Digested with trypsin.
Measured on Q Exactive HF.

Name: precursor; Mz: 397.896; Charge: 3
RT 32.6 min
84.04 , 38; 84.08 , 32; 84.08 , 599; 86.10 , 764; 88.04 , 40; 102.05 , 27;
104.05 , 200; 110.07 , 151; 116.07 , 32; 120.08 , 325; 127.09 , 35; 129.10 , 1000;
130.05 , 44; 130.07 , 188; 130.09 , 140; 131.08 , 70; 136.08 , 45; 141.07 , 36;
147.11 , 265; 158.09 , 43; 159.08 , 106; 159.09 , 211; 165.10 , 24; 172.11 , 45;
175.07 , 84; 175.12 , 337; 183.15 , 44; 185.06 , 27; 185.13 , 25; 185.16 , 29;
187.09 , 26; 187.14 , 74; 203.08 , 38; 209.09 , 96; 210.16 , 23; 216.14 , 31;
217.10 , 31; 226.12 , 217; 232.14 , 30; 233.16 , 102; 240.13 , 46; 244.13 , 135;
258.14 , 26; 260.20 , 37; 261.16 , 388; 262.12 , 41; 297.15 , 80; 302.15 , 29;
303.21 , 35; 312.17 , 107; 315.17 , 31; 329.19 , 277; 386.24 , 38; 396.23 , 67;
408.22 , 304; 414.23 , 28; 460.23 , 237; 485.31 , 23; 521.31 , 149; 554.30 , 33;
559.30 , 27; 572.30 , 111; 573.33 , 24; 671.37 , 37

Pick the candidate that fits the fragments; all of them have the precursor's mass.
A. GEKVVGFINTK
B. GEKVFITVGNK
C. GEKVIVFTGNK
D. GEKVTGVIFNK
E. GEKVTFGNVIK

D
Per candidate, the matched b and y ions number 3 for A, 5 for B, 5 for C, 10 for D and 5 for E.

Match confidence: 99%
Ions assigned: {"84.04": "imm E-H2O", "84.08": "imm K-NH3", "86.10": "imm L/I", "102.05": "imm E", "120.08": "imm F", "129.10": "y1-H2O", "130.09": "y1-NH3", "131.08": "y2 2+", "147.11": "y1", "159.08": "a2", "244.13": "y2-NH3", "258.14": "b5 2+", "261.16": "y2", "297.15": "b3-H2O", "315.17": "b3", "386.24": "a4", "396.23": "b4-H2O", "408.22": "y3", "414.23": "b4", "521.31": "y4", "554.30": "b6-H2O", "572.30": "b6", "671.37": "b7"}